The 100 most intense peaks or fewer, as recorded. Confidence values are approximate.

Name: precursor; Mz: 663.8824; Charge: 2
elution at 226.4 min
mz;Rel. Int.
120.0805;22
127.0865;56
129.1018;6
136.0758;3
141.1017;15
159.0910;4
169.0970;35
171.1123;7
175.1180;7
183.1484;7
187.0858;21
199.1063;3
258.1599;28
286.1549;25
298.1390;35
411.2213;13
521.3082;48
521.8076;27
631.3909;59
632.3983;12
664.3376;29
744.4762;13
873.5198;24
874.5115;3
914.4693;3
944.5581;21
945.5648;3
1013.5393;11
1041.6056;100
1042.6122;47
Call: VWPAELPLFVR
Confidence: almost certain, 99%
Formula: C66H99N15O14 | Matched intensity: 78% | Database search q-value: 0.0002
Ions assigned: 120.0805 [F immonium] | 141.1017 [internal PA-28] | 159.0910 [W immonium] | 169.0970 [internal PA] | 175.1180 [y1] | 258.1599 [a2] | 286.1549 [b2] | 298.1390 [internal PAE] | 411.2213 [internal PAEL] | 521.3082 [y9(2+)] | 521.8076 [y9(2+) M+1] | 631.3909 [y5] | 632.3983 [y5 M+1] | 744.4762 [y6] | 873.5198 [y7] | 944.5581 [y8] | 945.5648 [y8 M+1] | 1041.6056 [y9] | 1042.6122 [y9 M+1]

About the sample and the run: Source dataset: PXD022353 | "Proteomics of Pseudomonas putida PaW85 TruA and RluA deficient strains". Biological source: Pseudomonas putida KT2440. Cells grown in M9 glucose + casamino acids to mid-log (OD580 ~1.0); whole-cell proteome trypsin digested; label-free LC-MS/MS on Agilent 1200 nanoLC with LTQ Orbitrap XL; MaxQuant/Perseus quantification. Sample conditions: strain: PaW85 (KT2440 isogenic); material: whole cells; genotype: wild type; medium: M9 glucose + casamino acids; time: mid-log phase. The proteins underwent trypsin digestion. Recorded on LTQ Orbitrap XL.